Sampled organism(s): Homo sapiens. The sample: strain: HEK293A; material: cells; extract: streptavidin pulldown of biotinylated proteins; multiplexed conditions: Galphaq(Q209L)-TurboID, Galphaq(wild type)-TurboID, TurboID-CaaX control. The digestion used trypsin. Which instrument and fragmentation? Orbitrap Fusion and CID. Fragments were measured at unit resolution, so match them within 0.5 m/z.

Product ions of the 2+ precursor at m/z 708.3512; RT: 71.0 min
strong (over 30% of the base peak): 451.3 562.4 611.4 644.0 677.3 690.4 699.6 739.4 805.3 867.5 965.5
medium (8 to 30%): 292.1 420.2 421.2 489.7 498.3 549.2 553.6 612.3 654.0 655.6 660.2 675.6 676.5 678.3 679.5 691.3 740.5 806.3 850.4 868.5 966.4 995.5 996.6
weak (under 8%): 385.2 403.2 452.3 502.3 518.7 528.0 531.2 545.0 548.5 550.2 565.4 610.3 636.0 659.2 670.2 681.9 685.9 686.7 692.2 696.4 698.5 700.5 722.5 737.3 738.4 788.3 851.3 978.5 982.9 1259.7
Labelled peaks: y1 +K[TMTpro] at 451.3, y2 +C[Carbamidomethyl] at 611.4, y3 +Q at 739.4, y4 +Q at 867.5, y5 +Q at 995.5, y5++ at 498.3, y6++ +Q at 562.4, y7++ +Y at 644.0, b3 +[Acetyl]-SYQ at 421.2, b4 +Q at 549.2, b5 +Q at 677.3, b6 +Q at 805.3, b7 +C[Carbamidomethyl] at 965.5, y4-NH3 at 850.4, y5-NH3 at 978.5, b3-H2O at 403.2, b4-H2O at 531.2, b5-NH3 at 660.2, b6-NH3 at 788.3, p-H2O++ at 699.6, y1 isotope at 452.3, b4 isotope at 550.2, y2 isotope at 612.3, b5 isotope at 678.3, y3 isotope at 740.5, b6 isotope at 806.3, y4-NH3 isotope at 851.3, y4 isotope at 868.5, b7 isotope at 966.4, y5 isotope at 996.6
Likeliest peptide: [Acetyl]-SYQQQQC[Carbamidomethyl]K[TMTpro] - 0.99
Modifications: acetylation on the N-terminus, carbamidomethylation on C7 and a TMTpro tag on K8; Molecular formula: C53[13C]7H95N15[15N]2O20S; Share of listed intensity explained: 75%; Cleavages seen: 7 of 7; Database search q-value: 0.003; Residues whose order the peaks leave open: none